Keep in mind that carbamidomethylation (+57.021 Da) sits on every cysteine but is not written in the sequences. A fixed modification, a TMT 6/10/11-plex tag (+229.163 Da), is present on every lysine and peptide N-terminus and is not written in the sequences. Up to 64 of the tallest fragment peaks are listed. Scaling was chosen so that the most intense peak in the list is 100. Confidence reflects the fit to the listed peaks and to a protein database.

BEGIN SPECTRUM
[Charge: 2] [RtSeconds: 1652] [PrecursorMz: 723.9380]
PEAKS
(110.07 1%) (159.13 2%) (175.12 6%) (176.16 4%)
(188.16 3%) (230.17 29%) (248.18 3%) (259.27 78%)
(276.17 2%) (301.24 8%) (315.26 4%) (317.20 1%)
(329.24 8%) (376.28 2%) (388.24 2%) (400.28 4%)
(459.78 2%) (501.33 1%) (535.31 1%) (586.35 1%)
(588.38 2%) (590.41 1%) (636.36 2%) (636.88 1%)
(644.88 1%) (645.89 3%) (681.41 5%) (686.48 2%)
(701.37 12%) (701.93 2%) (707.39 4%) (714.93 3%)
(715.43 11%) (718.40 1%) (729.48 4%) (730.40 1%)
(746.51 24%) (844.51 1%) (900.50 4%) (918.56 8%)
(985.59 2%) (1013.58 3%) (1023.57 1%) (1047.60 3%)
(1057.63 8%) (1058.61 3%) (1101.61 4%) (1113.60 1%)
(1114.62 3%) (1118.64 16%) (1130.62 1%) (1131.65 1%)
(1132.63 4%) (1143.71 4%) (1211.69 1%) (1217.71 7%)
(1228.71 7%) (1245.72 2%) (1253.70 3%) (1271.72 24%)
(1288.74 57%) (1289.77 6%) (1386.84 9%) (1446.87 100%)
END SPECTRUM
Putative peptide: VAEGDKITR
Posterior probability: 99%
Chemical formula: C57[13C]8H113N15[15N]2O19; Explained intensity: 47%; Bonds covered: 6 of 8; Protein's organism: Bacillus subtilis; Precursor neutral mass: 1445.861 Da
Explained peaks: {"1446.87": "precursor", "230.17": "intact tag", "746.51": "y4", "1118.64": "y8", "701.37": "b5", "715.43": "precursor-NH3 2+", "918.56": "y6", "301.24": "a1", "329.24": "b1", "175.12": "y1", "729.48": "y4-NH3", "400.28": "b2", "1101.61": "y8-NH3", "1047.60": "y7", "714.93": "precursor-H2O 2+", "459.78": "y6 2+", "276.17": "y2", "636.88": "b8 2+", "844.51": "y5-NH3", "501.33": "a3"}

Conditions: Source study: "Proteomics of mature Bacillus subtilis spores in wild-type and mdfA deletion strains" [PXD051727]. Source organism: Bacillus subtilis PY79. Conditions of this sample: strain: PY79; material: mature spores; extract: high pH reversed-phase peptide fraction; fraction: 3. The digestion used trypsin. The mass spectrometer used for acquisition was Orbitrap Fusion.